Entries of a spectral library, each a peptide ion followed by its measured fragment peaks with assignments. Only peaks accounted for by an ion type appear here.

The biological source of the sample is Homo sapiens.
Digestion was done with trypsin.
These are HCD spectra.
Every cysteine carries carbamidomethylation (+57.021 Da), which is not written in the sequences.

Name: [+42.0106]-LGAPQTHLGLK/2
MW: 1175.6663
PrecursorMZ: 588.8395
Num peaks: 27
128.107 30 a1
129.102 9 y1-H2O
130.086 4 y1-NH3
147.113 14 y1
185.128 10 a2
195.113 27 b2-H2O
213.123 69 b2
226.118 8 int. PQ
260.198 4 y2
266.150 5 b3-H2O
284.160 19 b3
317.220 5 y3
327.167 4 int. PQT
430.307 7 y4
438.262 8 y8-H2O(2+)
447.263 100 y8(2+)
464.229 5 int. PQTH
482.789 7 y9(2+)
511.301 4 y10(2+)
567.371 5 y5
579.834 16 precursor-H2O(2+)
668.407 11 y6
796.462 13 y7
875.515 4 y8-H2O
893.520 71 y8
964.558 16 y9
1021.575 19 y10
Probability correct: 0.99

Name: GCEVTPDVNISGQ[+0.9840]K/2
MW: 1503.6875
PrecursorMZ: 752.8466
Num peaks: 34
129.102 10 y1-H2O
130.086 4 y1-NH3
133.043 17 Imm-C(cam)
147.113 8 y1
159.076 22 int. GQ[+0.9840]-CO
183.112 18 int. VT-H2O
187.071 9 int. GQ[+0.9840]
190.064 19 a2
201.123 24 int. VT
211.106 6 int. EV-H2O
213.086 8 int. PD
218.059 100 b2
228.133 9 int. NI
229.117 14 int. EV
262.086 4 int. CE-CO
290.080 11 int. CE
312.154 19 int. PDV
319.106 7 a3
333.177 7 y3
347.101 69 b3
389.148 8 int. CEV
418.174 6 a4
420.208 32 y4
426.195 15 int. PDVN
446.167 13 b4
533.291 9 y5
539.279 10 int. PDVNI
547.216 11 b5
647.336 15 y6
746.402 18 y7
861.427 8 y8
958.482 97 y9
1059.531 47 y10
1158.608 14 y11
Probability correct: 0.90

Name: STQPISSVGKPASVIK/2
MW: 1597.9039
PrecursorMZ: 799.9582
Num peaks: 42
101.071 71 Imm-Q
129.102 14 y1-H2O
130.086 11 y1-NH3
147.112 22 y1
161.092 5 a2
171.076 41 b2-H2O
183.149 37 int. PI-CO
186.123 7 int. GK
189.086 8 b2
211.143 13 int. PI
212.103 6 int. TQ-H2O
230.113 4 int. TQ
256.128 5 int. PAS
260.196 14 y2
280.165 5 int. PIS-H2O
298.175 18 int. PIS
299.134 31 b3-H2O
317.144 12 b3
339.201 7 int. QPI
355.196 8 int. PASV
385.207 8 int. PISS
414.197 12 b4
446.296 6 y4
468.281 9 int. PASVI
484.275 6 int. PISSV
527.280 6 b5
536.820 22 y11(2+)
593.363 5 y12(2+)
596.374 6 y6-H2O
614.385 74 y6
632.883 5 y13-H2O(2+)
641.888 88 y13(2+)
696.912 27 y14-H2O(2+)
697.408 30 y14-NH3(2+)
742.480 10 y7
791.445 6 precursor-NH3(2+)
898.569 19 y9
985.601 32 y10
1072.633 76 y11
1185.714 17 y12
1264.757 5 y13-H2O
1282.768 100 y13
Probability correct: 0.99